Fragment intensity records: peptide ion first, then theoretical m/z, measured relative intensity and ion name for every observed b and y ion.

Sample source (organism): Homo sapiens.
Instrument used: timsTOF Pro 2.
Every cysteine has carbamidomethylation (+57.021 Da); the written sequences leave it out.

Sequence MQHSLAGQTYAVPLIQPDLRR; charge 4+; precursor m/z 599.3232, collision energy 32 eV
444.304   43 y3
505.809   63 y8^2+
554.335   100 y9^2+
639.388   21 y11^2+
656.384   21 y5
771.444   49 y13^2+
853.398   23 b8
899.502   9 y16^2+

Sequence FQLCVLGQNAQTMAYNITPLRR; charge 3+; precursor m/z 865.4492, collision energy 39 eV
276.134   88 b2
389.218   32 b3
435.269   43 y7^2+
516.801   73 y8^2+
541.357   10 y4
549.249   24 b4
648.317   51 b5
668.364   74 y11^2+
732.393   38 y12^2+
761.401   46 b6
767.912   37 y13^2+
824.933   22 y14^2+
888.962   55 y15^2+
917.473   56 y16^2+
946.482   13 b8
974.015   100 y17^2+
1023.549   67 y18^2+
1103.565   54 y19^2+
1160.107   51 y20^2+
1463.779   12 y12

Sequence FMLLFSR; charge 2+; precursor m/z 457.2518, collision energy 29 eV
279.116   55 b2
392.200   47 b3
409.219   100 y3
505.284   59 b4
522.303   94 y4
635.388   80 y5
766.428   27 y6

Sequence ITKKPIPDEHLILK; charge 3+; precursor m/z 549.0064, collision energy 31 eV
312.216   100 y5^2+
373.281   20 y3
471.329   41 b4
482.777   22 y8^2+
486.365   38 y4
539.319   49 y9^2+
568.382   52 b5
580.327   58 b10^2+
623.424   38 y5
766.464   12 y13^2+
964.546   28 y8
1174.683   26 y10

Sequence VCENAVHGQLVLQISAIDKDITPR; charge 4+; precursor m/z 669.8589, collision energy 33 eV
260.106   58 b2
365.216   59 y6^2+
373.219   47 y3
422.730   61 y7^2+
479.272   25 y8^2+
486.303   27 y4
498.222   24 b9^2+
514.790   55 y9^2+
554.764   52 b10^2+
558.306   75 y10^2+
574.229   23 b5
601.330   42 y5
604.298   54 b11^2+
614.848   10 y11^2+
673.297   87 b6
678.878   39 y12^2+
729.425   100 y6
735.420   62 y13^2+
784.954   49 y14^2+
841.496   13 y15^2+
844.452   22 y7
860.446   59 b16^2+
905.525   65 y16^2+
934.036   55 y17^2+
957.536   42 y8
974.501   23 b18^2+
995.436   51 b9
1002.565   24 y18^2+
1028.573   24 y9
1052.100   49 y19^2+
1108.520   87 b10
1115.605   10 y10
1207.589   56 b11
1228.690   25 y11
1320.673   11 b12
1356.748   32 y12
1469.832   10 y13
1681.985   10 y15

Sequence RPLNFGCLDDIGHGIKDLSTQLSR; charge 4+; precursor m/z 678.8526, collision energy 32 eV
262.151   37 y2
302.674   47 y5^2+
343.193   29 b6^2+
367.245   8 b3
375.235   26 y3
423.208   100 b7^2+
479.750   8 b8^2+
481.288   8 b4
503.294   19 y4
524.293   54 y9^2+
594.777   42 b10^2+
604.341   57 y5
609.346   19 y11^2+
628.357   26 b5
677.875   32 y12^2+
685.378   41 b6
691.373   51 y6
706.386   23 y13^2+
748.359   21 b13^2+
762.928   24 y14^2+
776.870   11 b14^2+
804.457   18 y7
820.442   40 y15^2+
833.412   69 b15^2+
845.409   49 b7
877.955   20 y16^2+
919.484   43 y8
934.497   23 y17^2+
954.973   43 b17^2+
958.493   8 b8
1014.513   35 y18^2+
1043.023   31 y19^2+
1047.579   21 y9
1073.520   42 b9
1116.557   42 y20^2+
1188.547   8 b10
1217.685   8 y11
1358.652   9 b12
1411.765   8 y13

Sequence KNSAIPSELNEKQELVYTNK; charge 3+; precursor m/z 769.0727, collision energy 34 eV
362.203   77 y3
401.214   49 b4
514.298   54 b5
525.267   49 y4
561.811   100 y9^2+
624.335   15 y5
626.333   50 y10^2+
698.383   86 b7
720.378   15 b13^2+
737.419   14 y6
784.899   64 b14^2+
827.426   14 b8
841.441   14 b15^2+
896.460   12 y15^2+
940.510   14 b9
953.002   62 y16^2+
972.507   41 b17^2+
1023.031   14 b18^2+
1032.036   90 y18^2+
1054.553   30 b10
1089.058   52 y19^2+
1183.595   71 b11
1251.658   15 y10
1478.785   58 y12

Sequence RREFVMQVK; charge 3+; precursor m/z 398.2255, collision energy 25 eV
246.181   75 y2
295.164   27 b4^2+
313.210   16 b2
344.698   100 b5^2+
410.218   51 b6^2+
474.248   99 b7^2+
505.280   96 y4
589.320   13 b4
688.389   47 b5
751.417   51 y6
819.429   64 b6

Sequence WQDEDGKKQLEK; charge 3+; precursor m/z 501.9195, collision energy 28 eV
276.155   41 y2
315.145   8 b2
387.248   6 y6^2+
389.239   16 y3
415.758   66 y7^2+
473.272   28 y8^2+
517.298   41 y4
537.793   30 y9^2+
595.307   100 y10^2+
645.393   29 y5
659.336   51 y11^2+
679.323   6 b11^2+
830.509   42 y7
859.358   16 b7
945.536   7 y8
1074.579   23 y9
1189.606   17 y10

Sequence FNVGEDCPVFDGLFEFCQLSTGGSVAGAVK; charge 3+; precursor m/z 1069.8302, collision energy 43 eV
317.218   24 y3
361.187   12 b3
374.240   21 y4
418.208   13 b4
445.277   31 y5
467.254   24 y11^2+
523.796   35 y12^2+
544.345   5 y6
547.251   32 b5
587.825   18 y13^2+
631.377   42 y7
662.278   40 b6
667.840   26 y14^2+
688.399   23 y8
741.375   14 y15^2+
745.420   100 y9
805.896   23 y16^2+
822.309   23 b7
846.468   44 y10
919.361   12 b8
933.500   44 y11
1018.430   19 b9
1021.996   24 y20^2+
1046.584   35 y12
1165.498   12 b10
1174.643   22 y13
1193.591   12 y23^2+
1280.525   13 b11
1334.673   24 y14
1337.547   5 b12
1450.631   5 b13
1473.686   12 y28^2+
1481.742   5 y15
1597.699   10 b14

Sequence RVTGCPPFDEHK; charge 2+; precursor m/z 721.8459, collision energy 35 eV
284.172   45 y2
357.224   45 b3
413.214   100 y3
528.241   15 y4
574.277   59 b5
671.329   14 b6
675.310   99 y5
772.362   14 y6
869.415   12 y7
915.451   15 b8
1030.478   13 b9
1159.520   47 b10
1296.579   62 b11

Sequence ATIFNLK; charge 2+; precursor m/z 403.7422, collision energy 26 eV
260.197   48 y2
374.240   39 y3
521.308   100 y4
634.392   47 y5
735.440   8 y6

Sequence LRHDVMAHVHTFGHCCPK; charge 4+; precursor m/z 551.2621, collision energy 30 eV
261.643   42 b4^2+
379.657   100 y6^2+
404.196   16 y3
407.251   39 b3
480.745   72 b8^2+
522.278   38 b4
564.227   63 y4
572.245   74 y9^2+
621.347   11 b5
701.286   45 y5
758.307   42 y6
823.424   70 b7
905.376   21 y7
1006.423   21 y8